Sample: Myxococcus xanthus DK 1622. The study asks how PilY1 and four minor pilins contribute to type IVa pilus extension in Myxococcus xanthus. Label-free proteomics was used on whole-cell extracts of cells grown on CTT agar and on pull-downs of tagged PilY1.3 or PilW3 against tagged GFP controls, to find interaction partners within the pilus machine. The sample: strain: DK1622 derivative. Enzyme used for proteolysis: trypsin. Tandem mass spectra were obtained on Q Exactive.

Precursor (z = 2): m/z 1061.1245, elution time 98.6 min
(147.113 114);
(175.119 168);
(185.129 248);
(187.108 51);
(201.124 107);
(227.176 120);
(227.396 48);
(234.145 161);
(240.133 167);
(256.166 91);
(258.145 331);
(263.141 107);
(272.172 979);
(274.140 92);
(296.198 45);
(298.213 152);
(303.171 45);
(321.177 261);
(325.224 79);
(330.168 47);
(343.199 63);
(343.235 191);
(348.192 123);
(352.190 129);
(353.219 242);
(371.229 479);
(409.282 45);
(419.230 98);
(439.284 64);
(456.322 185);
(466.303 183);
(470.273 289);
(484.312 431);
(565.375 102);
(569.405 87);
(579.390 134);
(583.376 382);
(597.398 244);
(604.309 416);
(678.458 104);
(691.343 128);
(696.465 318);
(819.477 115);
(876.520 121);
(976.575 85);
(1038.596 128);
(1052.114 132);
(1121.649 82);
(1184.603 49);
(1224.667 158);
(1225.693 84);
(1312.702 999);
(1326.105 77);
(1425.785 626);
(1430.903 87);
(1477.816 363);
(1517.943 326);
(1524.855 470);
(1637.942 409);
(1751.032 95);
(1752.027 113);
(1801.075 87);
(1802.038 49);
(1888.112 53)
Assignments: 147.113 = y1 +K, 234.145 = y2 +S, 321.177 = y3 +S, 604.309 = y5 +PW, 691.343 = y6 +S, 1312.702 = y12, 1425.785 = y13 +L, 1524.855 = y14 +V, 1637.942 = y15 +L, 819.477 = y15++, 1751.032 = y16 +L, 258.145 = b3 +IGS, 371.229 = b4 +L, 484.312 = b5 +L, 597.398 = b6 +L, 696.465 = b7 +V, 1430.903 = b14, 1517.943 = b15 +S, 1801.075 = b17 +PW, 1888.112 = b18 +S, 240.133 = b3-H2O, 353.219 = b4-H2O, 466.303 = b5-H2O, 579.390 = b6-H2O, 678.458 = b7-H2O, 343.235 = a4, 456.322 = a5, 569.405 = a6, 1052.114 = parent-H2O++, 201.124 = internal-SL, 227.176 = internal-LL, 1752.027 = y16 isotope
Likeliest peptide: IGSLLLVLPRPGTISPWSSK
Assignment confidence: very high
Competing matches: none in contention
Molecular formula: C99H165N25O26
Calculated monoisotopic mass: 2120.2358 Da
Mass error: -0.6 ppm
Intensity explained: 63%
Species: Myxococcus xanthus
Observed mass: 2120.234 Da
Stretches of unproven order: I1-S3, P9-I14, P16-W17